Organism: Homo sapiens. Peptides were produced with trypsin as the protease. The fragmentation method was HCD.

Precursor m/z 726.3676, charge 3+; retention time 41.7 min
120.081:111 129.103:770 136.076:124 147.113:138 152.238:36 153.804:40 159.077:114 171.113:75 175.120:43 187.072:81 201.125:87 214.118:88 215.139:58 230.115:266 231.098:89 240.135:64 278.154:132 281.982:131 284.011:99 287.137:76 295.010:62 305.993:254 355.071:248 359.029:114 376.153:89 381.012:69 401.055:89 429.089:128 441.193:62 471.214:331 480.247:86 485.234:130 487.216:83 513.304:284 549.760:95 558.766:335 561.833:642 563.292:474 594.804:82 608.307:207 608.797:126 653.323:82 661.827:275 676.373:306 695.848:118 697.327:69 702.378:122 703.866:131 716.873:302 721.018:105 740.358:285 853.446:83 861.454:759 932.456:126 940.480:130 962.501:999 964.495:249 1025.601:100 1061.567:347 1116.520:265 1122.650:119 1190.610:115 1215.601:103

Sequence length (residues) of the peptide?
Number of residues: 21.

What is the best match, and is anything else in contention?
1. DAKGDKDGSLEVTGQLGEVMK 0.99

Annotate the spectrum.
147.113 is y1, 278.154 is y2, 563.292 is y5, 676.373 is y6, 861.454 is y8, 962.501 is y9, 1061.567 is y10, 1190.610 is y11, 187.072 is b2, 487.216 is b5, 1116.520 is b11, 558.766 is b11^2, 1215.601 is b12, 129.103 is y1-H2O, 485.234 is b10-H2O^2, 549.760 is b11-H2O^2, 159.077 is a2, 287.137 is int(TGQ)

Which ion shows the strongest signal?
The signal at m/z 962.501 is annotated y9: the last 9 residues (TGQLGEVMK), charge 1+.

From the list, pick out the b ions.
b2, b5, b11 and b12.

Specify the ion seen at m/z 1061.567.
What appears at m/z 1061.567 is y10, namely the last 10 residues (VTGQLGEVMK), charge 1+.